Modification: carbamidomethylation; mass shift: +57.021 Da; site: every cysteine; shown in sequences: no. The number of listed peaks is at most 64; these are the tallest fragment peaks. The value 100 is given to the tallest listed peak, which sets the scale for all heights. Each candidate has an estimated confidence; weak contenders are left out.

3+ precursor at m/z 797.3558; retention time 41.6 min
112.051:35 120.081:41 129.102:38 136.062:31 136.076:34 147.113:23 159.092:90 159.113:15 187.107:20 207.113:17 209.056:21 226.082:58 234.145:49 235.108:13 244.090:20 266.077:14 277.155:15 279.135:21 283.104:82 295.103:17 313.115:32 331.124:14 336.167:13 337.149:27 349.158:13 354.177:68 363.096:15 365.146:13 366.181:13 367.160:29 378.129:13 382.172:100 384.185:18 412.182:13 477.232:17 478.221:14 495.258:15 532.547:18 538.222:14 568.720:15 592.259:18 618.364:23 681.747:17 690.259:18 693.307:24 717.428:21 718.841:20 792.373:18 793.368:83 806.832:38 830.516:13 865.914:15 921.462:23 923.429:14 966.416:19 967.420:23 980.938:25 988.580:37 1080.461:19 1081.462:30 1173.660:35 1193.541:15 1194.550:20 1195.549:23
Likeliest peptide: ENSVDDFFSNWQKPSSNSSSK (almost certain, 99%)
PTMs: none
Formula: C102H148N28O39
Calculated monoisotopic mass: 2389.0458 Da
Explained intensity: 35%
Backbone bonds with an ion: 11 of 20
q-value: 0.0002
Taxon: Saccharomyces cerevisiae
Explained peaks: 120.081 (immonium F); 129.102 (y1-H2O); 147.113 (y1); 159.092 (immonium W); 226.082 (b2-H2O); 234.145 (y2); 244.090 (b2); 313.115 (b3-H2O); 331.124 (b3); 378.129 (internal-DDF); 412.182 (b4-H2O); 592.259 (y6-NH3); 718.841 (y13++); 792.373 (y14++); 793.368 (y8); 865.914 (y15++); 921.462 (y9); 923.429 (y16++); 980.938 (y17++)

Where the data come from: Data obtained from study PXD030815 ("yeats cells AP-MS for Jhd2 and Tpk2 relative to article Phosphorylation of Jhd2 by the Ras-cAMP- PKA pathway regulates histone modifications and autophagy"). Material from Saccharomyces cerevisiae was analysed. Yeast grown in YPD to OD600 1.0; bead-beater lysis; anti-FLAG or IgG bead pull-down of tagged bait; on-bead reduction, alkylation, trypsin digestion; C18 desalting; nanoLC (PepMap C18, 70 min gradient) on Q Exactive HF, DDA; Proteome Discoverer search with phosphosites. The sample: material: affinity-purified protein complexes from cell lysate; medium: YPD rich medium; time: grown to OD600 1.0; extract: anti-FLAG or IgG bead affinity purification, on-bead trypsin digest. The peptides come from proteins digested with trypsin. Data were collected with HCD fragmentation on Q Exactive HF.